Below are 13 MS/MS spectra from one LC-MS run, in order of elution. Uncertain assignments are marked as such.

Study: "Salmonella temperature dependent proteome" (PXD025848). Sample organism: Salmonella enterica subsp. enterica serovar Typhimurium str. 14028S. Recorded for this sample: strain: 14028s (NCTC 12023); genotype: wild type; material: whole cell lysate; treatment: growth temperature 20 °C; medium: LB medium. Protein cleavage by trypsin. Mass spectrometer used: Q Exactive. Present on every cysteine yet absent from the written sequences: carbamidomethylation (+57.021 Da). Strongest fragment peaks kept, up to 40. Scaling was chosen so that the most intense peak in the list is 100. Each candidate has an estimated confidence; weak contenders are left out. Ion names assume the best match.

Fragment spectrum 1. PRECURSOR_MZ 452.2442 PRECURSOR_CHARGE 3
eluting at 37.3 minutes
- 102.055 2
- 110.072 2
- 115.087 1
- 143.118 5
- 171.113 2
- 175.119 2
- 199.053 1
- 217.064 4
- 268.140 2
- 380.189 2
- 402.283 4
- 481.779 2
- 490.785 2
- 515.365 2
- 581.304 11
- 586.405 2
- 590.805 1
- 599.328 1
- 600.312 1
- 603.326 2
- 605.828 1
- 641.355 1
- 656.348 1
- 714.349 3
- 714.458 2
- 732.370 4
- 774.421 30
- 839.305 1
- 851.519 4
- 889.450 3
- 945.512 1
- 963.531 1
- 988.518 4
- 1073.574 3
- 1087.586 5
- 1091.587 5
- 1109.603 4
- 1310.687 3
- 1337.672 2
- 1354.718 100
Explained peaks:
  175.119 y1+ +R
  774.421 y7+
  889.450 y8+ +D
  988.518 y9+ +V
  1087.586 y10+ +V
  268.140 b2+ +[Gln->pyro-Glu]-QR
  581.304 b5+ +VVD
  590.805 b11++
  599.328 y5-NH3+
  656.348 y6-NH3+
  1354.718 p+
  102.055 immonium E
Assignment: [Gln->pyro-Glu]-QRVVDTGGRVER
Assignment confidence: 90%
Alternative assignments: none
PTMs: cyclisation to pyroglutamate on the N-terminus
Calculated mass: 1353.7113 Da
Share of listed intensity explained: 71%
Neutral mass: 1353.711 Da

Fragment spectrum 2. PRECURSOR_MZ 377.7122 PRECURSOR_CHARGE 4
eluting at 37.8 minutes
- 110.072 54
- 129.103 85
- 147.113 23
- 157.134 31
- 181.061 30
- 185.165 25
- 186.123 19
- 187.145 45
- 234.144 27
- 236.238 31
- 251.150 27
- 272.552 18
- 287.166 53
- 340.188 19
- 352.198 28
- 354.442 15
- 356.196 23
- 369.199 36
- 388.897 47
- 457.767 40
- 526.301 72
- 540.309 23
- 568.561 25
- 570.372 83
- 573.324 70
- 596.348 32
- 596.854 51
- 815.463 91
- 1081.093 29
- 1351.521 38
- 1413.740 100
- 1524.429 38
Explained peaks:
  147.113 y1+ +K
  234.144 y2+ +S
  573.324 y5+ +PLE
  287.166 y5++
  815.463 y8+ +GGK
  457.767 y9++ +V
  526.301 y10++ +H
  388.897 y11+++ +L
  129.103 y1-H2O+
  340.188 int. PLE
  352.198 int. TLH
  110.072 immonium H
Assignment: NGATLHVGGKPLESK
Assignment confidence: 99%
Alternative assignments: none
PTMs: none
Calculated mass: 1506.8154 Da
Share of listed intensity explained: 46%
Neutral mass: 1506.820 Da

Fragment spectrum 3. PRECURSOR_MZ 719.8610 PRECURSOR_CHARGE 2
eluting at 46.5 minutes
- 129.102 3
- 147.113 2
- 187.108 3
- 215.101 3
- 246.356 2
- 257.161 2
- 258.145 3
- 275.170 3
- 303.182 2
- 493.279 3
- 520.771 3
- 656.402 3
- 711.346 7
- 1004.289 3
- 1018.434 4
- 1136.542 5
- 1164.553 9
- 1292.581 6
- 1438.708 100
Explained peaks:
  147.113 y1+ +K
  275.170 y2+ +Q
  493.279 y4+ +FA
  215.101 b2+ +DV
  1164.553 b10+
  1292.581 b11+ +Q
  129.102 y1-H2O+
  257.161 y2-H2O+
  258.145 y2-NH3+
  187.108 a2+
  711.346 p-NH3++
  1438.708 p+
Assignment: DVMSQRQTFAQK
Assignment confidence: 90%
Alternative assignments: none
PTMs: none
Calculated mass: 1437.7034 Da
Share of listed intensity explained: 87%
Neutral mass: 1437.707 Da

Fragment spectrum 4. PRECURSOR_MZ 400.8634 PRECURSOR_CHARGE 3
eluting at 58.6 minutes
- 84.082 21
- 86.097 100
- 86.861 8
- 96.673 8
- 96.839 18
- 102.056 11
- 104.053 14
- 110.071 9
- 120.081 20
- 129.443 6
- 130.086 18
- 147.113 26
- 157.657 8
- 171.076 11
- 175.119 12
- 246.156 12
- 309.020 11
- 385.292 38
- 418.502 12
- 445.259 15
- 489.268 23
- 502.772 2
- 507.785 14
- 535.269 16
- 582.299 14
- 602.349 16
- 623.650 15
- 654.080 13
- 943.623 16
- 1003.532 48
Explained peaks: none
Assignment: unidentified
Neutral mass: 1199.568 Da

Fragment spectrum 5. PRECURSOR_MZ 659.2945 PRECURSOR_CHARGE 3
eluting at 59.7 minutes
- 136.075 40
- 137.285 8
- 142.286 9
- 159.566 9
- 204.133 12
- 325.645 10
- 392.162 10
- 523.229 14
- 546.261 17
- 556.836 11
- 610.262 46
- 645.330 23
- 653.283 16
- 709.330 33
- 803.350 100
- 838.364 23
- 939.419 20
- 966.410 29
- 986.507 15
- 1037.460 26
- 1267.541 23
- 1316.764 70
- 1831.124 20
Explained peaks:
  523.229 y4+
  610.262 y5+ +S
  709.330 y6+ +V
  838.364 y7+ +E
  939.419 y8+ +T
  803.350 b7+
  966.410 b8+ +Y
  1037.460 b9+ +A
  1267.541 b11+ +TE
  392.162 y3-NH3+
  546.261 y5-CH4SO+
  645.330 y6-CH4SO+
  653.283 p-H2O+++
  136.075 immonium Y
Assignment: SRIEDSDYATEVSNM[Oxidation]SR
Assignment confidence: 90%
Alternative assignments: none
PTMs: oxidation on M15
Calculated mass: 1974.8589 Da
Share of listed intensity explained: 72%
Neutral mass: 1974.862 Da

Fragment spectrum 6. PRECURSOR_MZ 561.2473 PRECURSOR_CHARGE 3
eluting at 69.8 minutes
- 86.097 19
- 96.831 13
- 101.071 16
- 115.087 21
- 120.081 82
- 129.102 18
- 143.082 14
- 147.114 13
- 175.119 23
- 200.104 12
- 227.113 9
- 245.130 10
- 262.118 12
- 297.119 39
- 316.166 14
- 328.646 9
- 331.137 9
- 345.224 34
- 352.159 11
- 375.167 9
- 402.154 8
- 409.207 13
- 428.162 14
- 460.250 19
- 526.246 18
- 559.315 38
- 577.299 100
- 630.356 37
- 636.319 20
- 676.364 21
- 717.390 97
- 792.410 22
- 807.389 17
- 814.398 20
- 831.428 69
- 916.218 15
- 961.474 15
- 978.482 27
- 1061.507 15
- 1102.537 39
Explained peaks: none
Assignment: unidentified
Neutral mass: 1680.720 Da
Some peaks fit a peptide that may have been co-isolated: AAFNSAVDAVR [z=2] - b2+ 143.082, y1+ 175.119, y3+ 345.224, y4+ 460.250, y6+ 630.356, y7+ 717.390, y8+ 831.428

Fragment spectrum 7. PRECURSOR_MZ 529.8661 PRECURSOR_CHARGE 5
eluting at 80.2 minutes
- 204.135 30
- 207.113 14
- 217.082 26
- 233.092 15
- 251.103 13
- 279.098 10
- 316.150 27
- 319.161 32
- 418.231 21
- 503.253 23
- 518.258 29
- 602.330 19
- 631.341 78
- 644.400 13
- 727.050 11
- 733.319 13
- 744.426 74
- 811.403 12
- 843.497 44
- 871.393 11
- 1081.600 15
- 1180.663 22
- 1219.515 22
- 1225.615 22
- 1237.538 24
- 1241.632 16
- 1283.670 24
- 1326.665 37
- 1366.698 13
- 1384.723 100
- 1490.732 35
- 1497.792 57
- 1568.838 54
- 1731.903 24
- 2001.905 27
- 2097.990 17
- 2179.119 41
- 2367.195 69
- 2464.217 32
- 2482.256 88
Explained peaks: none
Assignment: not identified
Neutral mass: 2644.294 Da
Some peaks fit a peptide that may have been co-isolated: TDVLIDEVR [z=2] - b2+ 217.082, b3+ 316.150, y4+ 518.258, y5+ 631.341, y6+ 744.426, y7+ 843.497

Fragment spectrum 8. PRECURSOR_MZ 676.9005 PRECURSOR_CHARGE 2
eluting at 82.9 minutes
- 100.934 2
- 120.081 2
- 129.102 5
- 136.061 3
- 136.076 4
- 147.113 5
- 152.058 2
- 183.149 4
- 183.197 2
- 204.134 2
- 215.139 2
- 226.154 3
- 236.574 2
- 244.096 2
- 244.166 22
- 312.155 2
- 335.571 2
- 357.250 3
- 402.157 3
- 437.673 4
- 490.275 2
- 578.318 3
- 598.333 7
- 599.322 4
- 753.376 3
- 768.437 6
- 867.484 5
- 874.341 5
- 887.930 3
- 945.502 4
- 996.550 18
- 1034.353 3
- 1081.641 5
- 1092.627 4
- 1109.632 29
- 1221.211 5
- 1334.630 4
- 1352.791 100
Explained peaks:
  147.113 y1+ +K
  244.166 y2+ +P
  357.250 y3+ +L
  768.437 b7+
  996.550 b9+ +VE
  1109.632 b10+ +L
  129.102 y1-H2O+
  226.154 y2-H2O+
  1081.641 a10+
  1352.791 p+
Assignment: QAERVIAVELPK
Assignment confidence: 90%
Alternative assignments: none
PTMs: none
Calculated mass: 1351.7823 Da
Share of listed intensity explained: 69%
Neutral mass: 1351.786 Da

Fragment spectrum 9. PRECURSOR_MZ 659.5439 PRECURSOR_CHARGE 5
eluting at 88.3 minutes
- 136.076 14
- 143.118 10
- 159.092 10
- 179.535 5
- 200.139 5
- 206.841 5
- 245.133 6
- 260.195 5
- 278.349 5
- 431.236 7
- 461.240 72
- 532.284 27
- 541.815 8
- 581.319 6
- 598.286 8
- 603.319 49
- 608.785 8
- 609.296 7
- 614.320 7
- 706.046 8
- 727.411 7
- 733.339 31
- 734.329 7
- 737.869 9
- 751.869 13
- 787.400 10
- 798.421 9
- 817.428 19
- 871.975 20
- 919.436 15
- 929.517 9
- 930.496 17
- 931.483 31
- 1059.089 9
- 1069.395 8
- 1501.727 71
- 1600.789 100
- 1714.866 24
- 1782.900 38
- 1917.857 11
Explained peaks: none
Assignment: unassigned
Neutral mass: 3292.683 Da

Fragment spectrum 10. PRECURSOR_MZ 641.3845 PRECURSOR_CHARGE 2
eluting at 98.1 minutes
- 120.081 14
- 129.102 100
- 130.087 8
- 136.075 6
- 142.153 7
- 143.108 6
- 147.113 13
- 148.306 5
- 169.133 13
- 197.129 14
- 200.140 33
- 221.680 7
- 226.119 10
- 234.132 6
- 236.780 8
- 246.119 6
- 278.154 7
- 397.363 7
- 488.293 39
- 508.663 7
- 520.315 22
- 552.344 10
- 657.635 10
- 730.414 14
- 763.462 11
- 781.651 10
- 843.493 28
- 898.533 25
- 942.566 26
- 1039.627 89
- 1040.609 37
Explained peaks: none
Assignment: unknown
Neutral mass: 1280.754 Da

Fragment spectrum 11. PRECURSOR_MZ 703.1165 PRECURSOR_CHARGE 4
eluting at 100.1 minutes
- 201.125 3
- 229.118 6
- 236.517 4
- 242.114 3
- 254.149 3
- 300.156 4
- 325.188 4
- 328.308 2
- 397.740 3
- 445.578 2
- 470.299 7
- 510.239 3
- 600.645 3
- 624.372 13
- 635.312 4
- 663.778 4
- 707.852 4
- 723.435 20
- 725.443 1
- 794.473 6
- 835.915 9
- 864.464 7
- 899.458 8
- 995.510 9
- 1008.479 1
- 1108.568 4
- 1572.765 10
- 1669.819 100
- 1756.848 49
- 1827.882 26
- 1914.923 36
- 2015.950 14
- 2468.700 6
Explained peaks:
  707.852 y12++
  1572.765 y14+ +SA
  1669.819 y15+ +P
  1756.848 y16+ +S
  1827.882 y17+ +A
  1914.923 y18+ +S
  2015.950 y19+ +T
  1008.479 y19++
  470.299 b4+
  624.372 b6+ +PG
  723.435 b7+ +V
  794.473 b8+ +A
  397.740 b8++
  201.125 int. VE-CO
  229.118 int. VE
  254.149 int. PGV
  300.156 int. AEV
  325.188 int. PGVA
Assignment: KVEIPGVATSASPSAEVGRFFETQSSK
Assignment confidence: 90%
Alternative assignments: none
PTMs: none
Calculated mass: 2808.4294 Da
Share of listed intensity explained: 82%
Neutral mass: 2808.437 Da

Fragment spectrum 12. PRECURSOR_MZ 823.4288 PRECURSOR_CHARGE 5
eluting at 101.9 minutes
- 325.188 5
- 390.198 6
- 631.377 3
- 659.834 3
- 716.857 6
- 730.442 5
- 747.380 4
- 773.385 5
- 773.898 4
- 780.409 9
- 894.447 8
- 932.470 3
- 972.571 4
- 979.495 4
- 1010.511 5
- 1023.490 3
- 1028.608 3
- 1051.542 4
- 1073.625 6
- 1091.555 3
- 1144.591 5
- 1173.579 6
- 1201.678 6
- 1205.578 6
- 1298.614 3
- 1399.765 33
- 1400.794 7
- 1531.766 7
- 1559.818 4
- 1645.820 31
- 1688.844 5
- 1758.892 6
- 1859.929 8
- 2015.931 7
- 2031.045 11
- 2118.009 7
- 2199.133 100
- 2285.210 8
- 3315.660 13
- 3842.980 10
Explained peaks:
  390.198 y4+
  631.377 y6+ +LK
  730.442 y7+ +V
  972.571 y9+ +EI
  1073.625 y10+ +T
  1201.678 y11+ +Q
  1559.818 y14+ +CPT
  780.409 y14++
  1688.844 y15+ +E
  2031.045 y19+
  1051.542 y20++ +A
  2199.133 y21+ +P
  1758.892 y33++
  3842.980 y36+ +VNL
  1091.555 y21-NH3++
Assignment: GNVVNLSLGFSHPVDHQLPAGITAECPTQTEIVLKGADK
Assignment confidence: 90%
Alternative assignments: none
PTMs: only the fixed ones
Calculated mass: 4112.1001 Da
Share of listed intensity explained: 48%
Neutral mass: 4112.108 Da

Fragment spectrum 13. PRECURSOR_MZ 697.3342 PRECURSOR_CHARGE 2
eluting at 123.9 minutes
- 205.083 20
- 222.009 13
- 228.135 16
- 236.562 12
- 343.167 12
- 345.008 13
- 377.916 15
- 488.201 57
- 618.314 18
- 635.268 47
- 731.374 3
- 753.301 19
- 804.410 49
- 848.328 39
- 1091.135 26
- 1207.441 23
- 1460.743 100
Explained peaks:
  205.083 y2+ +GE
  488.201 y5+ +PGE
  635.268 y6+ +F
Assignment: SSINPFLFPGEGE
Assignment confidence: 85%
Alternative assignments: none
PTMs: none
Calculated mass: 1392.6561 Da
Share of listed intensity explained: 26%
Neutral mass: 1392.654 Da